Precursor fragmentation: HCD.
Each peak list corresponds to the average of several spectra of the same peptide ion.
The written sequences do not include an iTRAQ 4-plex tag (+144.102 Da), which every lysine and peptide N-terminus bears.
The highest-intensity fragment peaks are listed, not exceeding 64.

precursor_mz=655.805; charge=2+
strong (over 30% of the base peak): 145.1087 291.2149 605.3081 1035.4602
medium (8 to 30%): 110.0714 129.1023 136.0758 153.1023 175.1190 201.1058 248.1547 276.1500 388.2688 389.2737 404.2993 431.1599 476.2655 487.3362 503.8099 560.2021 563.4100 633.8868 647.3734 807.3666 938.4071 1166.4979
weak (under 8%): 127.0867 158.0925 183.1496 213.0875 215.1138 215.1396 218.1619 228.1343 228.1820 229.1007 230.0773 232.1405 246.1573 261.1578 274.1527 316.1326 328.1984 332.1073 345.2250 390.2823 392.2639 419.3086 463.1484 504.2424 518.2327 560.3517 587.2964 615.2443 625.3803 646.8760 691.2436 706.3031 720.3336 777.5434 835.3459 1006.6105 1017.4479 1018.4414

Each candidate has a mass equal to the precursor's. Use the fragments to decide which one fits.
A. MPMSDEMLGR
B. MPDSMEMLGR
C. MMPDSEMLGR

A. The b and y ions that match come to 14 for A, 11 for B and 12 for C.

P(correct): 0.99
Explained peaks: 175.1190 y1+; 232.1405 y2+; 345.2250 y3+; 476.2655 y4+; 605.3081 y5+; 720.3336 y6+; 807.3666 y7+; 938.4071 y8+; 1035.4602 y9+; 518.2327 y9++; 276.1500 b1+; 504.2424 b3+; 706.3031 b5+; 835.3459 b6+; 158.0925 y1-NH3+; 215.1138 y2-NH3+; 328.1984 y3-NH3+; 587.2964 y5-H2O+; 1017.4479 y9-H2O+; 1018.4414 y9-NH3+; 248.1547 a1+; 316.1326 internal PMS; 332.1073 internal SDE; 431.1599 internal PMSD; 463.1484 internal MSDE; 560.2021 internal PMSDE; 691.2436 internal PMSDEM; 145.1087 cleaved tag